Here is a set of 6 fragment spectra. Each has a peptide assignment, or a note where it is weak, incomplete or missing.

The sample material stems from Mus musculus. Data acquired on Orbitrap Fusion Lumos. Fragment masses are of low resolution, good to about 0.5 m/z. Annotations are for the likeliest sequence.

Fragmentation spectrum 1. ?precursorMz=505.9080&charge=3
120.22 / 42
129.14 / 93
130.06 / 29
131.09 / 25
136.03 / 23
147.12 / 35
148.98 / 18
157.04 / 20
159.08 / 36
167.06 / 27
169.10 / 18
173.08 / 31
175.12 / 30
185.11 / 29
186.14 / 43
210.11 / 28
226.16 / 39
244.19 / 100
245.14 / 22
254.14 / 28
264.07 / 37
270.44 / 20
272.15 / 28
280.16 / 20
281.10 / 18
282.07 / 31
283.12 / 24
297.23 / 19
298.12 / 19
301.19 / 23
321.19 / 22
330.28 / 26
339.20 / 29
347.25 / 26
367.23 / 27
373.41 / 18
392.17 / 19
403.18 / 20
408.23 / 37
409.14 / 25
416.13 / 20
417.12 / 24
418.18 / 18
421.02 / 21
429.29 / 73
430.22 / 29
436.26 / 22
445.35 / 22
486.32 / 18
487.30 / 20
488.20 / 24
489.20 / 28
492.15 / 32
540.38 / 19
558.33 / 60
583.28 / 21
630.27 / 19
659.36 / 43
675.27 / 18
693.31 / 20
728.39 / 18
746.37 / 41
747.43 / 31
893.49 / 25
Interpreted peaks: 147.12 y1 | 244.19 y2 | 429.29 y4 | 558.33 y5 | 659.36 y6 | 746.37 y7 | 893.49 y8 | 159.08 b2 | 129.14 y1-H2O | 226.16 y2-H2O | 492.15 b5-H2O | 120.22 immonium F | 430.22 y4 M+1
Match: ASS(+79.97)PSLFSTEGKPK, likely; ASSPS(+79.97)LFSTEGKPK, long shot

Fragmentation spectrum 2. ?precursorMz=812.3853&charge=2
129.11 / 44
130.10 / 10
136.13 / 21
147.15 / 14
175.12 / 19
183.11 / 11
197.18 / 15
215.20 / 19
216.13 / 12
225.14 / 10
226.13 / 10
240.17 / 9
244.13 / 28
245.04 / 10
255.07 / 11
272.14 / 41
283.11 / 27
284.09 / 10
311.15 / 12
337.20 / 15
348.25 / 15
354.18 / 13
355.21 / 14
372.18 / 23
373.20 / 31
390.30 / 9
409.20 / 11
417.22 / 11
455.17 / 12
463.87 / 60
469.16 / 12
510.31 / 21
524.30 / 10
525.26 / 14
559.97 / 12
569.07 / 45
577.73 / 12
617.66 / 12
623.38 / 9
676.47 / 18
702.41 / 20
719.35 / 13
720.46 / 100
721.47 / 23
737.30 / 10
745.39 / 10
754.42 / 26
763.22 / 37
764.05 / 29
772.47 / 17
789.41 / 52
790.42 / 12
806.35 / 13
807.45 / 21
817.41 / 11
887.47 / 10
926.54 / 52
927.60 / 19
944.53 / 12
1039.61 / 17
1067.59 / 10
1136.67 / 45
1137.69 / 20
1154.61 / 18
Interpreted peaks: 272.14 y2 | 373.20 y3 | 510.31 y4 | 623.38 y5 | 720.46 y6 | 887.47 y7 | 390.30 b5 | 737.30 b8 | 355.21 y3-H2O | 702.41 y6-H2O | 789.41 y7-H3PO4 | 926.54 y8-H3PO4 | 463.87 y8-H3PO4(2+) | 1039.61 y9-H3PO4 | 1136.67 y10-H3PO4 | 372.18 b5-H2O | 469.16 b6-H2O | 719.35 b8-H2O | 806.35 b9-H3PO4 | 147.15 a2 | 175.12 b2 or y1 | 569.07 y10-H3PO4(2+) or y9(2+) | 676.47 b14-H3PO4(2+) or y13-H3PO4(2+) | 763.22 precursor-H3PO4(2+) | 721.47 y6 M+1 | 790.42 y7-H3PO4 M+1 | 927.60 y8-H3PO4 M+1
Match: SSGGTPLHS(+79.97)PLHTPR, very likely
Modifications: phosphorylation on S9 | Formula: C66H107N22O24P | Calculated monoisotopic mass: 1622.7566 Da | Error: -0.4 ppm | Stretches of unproven order: S1-T5, P6-H8, P14-R15

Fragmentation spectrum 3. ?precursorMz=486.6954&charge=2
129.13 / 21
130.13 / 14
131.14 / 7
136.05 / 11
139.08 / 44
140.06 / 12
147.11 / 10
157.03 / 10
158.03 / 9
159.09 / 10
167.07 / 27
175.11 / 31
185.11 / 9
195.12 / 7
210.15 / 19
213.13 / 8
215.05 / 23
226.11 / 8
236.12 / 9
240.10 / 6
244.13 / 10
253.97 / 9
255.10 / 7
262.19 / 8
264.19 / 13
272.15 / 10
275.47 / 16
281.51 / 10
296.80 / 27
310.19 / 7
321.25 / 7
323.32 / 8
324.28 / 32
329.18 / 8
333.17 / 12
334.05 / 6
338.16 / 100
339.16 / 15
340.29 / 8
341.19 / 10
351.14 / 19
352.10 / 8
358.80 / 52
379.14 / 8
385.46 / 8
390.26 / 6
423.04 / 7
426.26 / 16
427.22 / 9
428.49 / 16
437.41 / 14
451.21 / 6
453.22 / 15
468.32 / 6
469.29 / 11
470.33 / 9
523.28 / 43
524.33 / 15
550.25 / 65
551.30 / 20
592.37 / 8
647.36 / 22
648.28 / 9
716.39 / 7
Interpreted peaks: 175.11 y1 | 338.16 y2 | 453.22 y3 | 550.25 y4 | 647.36 y5 | 324.28 y5(2+) | 159.09 b2 | 423.04 b4 | 321.25 y2-NH3 | 716.39 y6-H3PO4 | 358.80 y6-H3PO4(2+) | 136.05 immonium Y | 551.30 y4 M+1 | 648.28 y5 M+1
Match: GTS(+79.97)PPDYR, near certain
Modifications: phosphorylation on S3 | Formula: C38H58N11O17P | Calculated monoisotopic mass: 971.3750 Da | Error: +1.3 ppm | Stretches of unproven order: G1-T2

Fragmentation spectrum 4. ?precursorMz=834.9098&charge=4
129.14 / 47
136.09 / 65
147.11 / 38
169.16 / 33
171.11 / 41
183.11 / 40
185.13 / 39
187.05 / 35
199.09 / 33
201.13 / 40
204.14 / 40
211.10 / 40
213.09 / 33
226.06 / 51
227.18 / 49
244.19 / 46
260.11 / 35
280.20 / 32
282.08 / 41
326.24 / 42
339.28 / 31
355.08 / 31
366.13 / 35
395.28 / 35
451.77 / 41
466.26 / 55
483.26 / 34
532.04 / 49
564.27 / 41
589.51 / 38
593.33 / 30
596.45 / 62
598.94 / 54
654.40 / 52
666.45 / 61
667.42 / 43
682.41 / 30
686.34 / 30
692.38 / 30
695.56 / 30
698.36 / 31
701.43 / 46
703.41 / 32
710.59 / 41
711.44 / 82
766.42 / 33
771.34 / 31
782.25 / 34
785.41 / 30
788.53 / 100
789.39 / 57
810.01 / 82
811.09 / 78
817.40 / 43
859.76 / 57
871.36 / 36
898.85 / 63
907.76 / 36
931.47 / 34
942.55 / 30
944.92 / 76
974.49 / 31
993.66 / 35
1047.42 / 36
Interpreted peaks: none
Match: no reliable match

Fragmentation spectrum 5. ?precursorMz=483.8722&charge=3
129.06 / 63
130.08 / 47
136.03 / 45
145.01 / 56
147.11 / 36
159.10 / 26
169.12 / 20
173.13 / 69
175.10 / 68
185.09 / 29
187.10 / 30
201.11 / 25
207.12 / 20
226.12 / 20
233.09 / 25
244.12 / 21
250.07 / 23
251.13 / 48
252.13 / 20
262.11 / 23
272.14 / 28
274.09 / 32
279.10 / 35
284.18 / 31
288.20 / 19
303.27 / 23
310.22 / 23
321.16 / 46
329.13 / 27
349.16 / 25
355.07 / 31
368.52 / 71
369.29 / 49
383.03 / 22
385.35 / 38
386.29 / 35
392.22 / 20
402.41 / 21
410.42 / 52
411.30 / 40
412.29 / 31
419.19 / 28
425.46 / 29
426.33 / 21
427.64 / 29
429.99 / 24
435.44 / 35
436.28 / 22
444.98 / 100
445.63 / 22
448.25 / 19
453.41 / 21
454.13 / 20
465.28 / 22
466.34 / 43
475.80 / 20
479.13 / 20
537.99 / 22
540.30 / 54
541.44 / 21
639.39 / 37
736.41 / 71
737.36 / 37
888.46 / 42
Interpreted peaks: 175.10 y1 | 274.09 y2 | 411.30 y3 | 540.30 y4 | 639.39 y5 | 736.41 y6 | 368.52 y6(2+) | 145.01 b2 | 410.42 y7-H3PO4(2+) | 541.44 y4 M+1 | 737.36 y6 M+1
Match: SGDGEST(+79.97)PVEHVR, toss-up; SGDGES(+79.97)TPVEHVR, toss-up

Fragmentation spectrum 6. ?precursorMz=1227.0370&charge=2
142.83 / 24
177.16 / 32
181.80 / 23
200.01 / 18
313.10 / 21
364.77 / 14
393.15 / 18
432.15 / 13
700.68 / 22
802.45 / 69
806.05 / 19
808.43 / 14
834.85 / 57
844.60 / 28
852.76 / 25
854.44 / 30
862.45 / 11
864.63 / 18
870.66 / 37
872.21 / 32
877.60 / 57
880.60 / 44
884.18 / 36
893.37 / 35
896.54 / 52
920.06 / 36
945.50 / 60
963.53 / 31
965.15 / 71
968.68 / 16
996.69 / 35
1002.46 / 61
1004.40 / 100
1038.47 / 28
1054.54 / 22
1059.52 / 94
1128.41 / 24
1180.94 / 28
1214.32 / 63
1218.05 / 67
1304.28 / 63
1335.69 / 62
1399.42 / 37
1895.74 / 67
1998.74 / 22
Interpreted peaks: none
Match: unassigned